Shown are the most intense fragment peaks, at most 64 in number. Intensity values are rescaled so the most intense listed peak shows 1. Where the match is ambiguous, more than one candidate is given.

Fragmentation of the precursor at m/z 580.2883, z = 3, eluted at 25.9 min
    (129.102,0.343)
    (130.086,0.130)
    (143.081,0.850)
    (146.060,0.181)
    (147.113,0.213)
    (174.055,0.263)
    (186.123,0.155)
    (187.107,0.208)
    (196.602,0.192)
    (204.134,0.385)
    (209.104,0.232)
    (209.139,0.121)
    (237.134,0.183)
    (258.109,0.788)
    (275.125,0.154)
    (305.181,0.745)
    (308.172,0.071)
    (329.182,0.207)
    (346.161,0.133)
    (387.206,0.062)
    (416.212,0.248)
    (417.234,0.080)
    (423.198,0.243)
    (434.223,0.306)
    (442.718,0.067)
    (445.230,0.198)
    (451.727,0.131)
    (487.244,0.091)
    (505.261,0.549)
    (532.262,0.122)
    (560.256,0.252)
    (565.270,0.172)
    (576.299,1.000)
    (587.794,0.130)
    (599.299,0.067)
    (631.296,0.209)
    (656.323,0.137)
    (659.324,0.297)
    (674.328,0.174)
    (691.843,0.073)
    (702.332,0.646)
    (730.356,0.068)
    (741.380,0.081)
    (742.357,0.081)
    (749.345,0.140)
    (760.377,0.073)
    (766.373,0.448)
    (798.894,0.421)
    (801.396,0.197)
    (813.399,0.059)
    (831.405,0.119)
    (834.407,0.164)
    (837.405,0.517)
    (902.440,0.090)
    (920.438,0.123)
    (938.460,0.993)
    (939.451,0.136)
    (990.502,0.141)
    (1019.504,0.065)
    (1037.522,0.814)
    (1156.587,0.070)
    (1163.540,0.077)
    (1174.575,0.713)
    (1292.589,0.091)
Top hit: AADVAHHVTAW[Trp->Kynurenin]AAETGK (confidence 0.90)
Chemical formula: C75H115N23O25
Error: -0.2 ppm
Explained intensity: 83%
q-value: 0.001
Protein: PH domain-containing protein (SMACR_00211, A0A8S9A1B3)
Location: 124-140
Measured neutral mass: 1737.843 Da
Peaks accounted for:
129.102 → y1-18
130.086 → y1-17
143.081 → b2
147.113 → y1
186.123 → y2-18
187.107 → y2-17
204.134 → y2
209.104 → y4-17^2
209.139 → HV-28 internal
237.134 → HV internal
258.109 → b3
275.125 → HH internal
305.181 → y3
308.172 → VAH internal
346.161 → AHH internal
416.212 → y4-18
423.198 → DVAH internal
434.223 → y4
442.718 → b9-18^2
445.230 → VAHH internal
451.727 → b9^2
487.244 → b10^2
505.261 → y5
565.270 → b6
576.299 → y6
587.794 → y11^2
656.323 → y12^2
691.843 → y13^2
702.332 → b7
741.380 → y14^2
749.345 → y7-17
766.373 → y7
798.894 → y15^2
801.396 → b8
834.407 → y16^2
837.405 → y8
902.440 → b9
920.438 → y9-18
938.460 → y9
1019.504 → y10-18
1037.522 → y10
1156.587 → y11-18
1163.540 → b11
1174.575 → y11

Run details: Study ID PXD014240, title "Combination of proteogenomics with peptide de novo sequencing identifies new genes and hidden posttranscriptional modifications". Sample origin: Sordaria macrospora. Recorded for this sample: strain: R19027 (wild type); genotype: wild type; genome: PRJNA391581; material: mycelium; time: 7 days; medium: BMM liquid medium; method: trypsin digestion, pH 8. Proteolysis: trypsin.